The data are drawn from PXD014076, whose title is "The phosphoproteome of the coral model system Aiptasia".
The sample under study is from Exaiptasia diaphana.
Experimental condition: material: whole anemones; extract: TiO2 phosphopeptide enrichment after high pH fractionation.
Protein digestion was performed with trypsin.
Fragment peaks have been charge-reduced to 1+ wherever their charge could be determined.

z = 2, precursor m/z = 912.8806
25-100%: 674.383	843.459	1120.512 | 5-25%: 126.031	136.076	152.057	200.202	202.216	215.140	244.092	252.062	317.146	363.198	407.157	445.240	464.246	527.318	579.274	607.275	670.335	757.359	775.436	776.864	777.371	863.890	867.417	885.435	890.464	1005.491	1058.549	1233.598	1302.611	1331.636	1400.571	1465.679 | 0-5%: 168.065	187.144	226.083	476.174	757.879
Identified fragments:
- 363.198: y3
- 464.246: y4
- 674.383: y6
- 775.436: y7
- 890.464: y8
- 1005.491: y9
- 1120.512: y10
- 1233.598: y11
- 1400.571: y12
- 1302.611: y12-H3PO4
- 1465.679: y13-H3PO4
- 776.864: y14-H3PO4++
- 244.092: b3-H2O
- 407.157: b4-H2O
- 607.275: b6-H3PO4
- 863.890: parent-H3PO4++
- 187.144: internal-LT-CO
- 215.140: internal-LT
- 136.076: imm Y
- 777.371: y14-H3PO4++ iso1
Rank 1: SSSYS[+79.9663]IDDDTPLTSTR (0.95)
Elemental formula: C71H114N19O35P
Theoretical neutral mass: 1823.7462 Da
Mass error: +0.2 ppm
Neutral mass: 1823.747 Da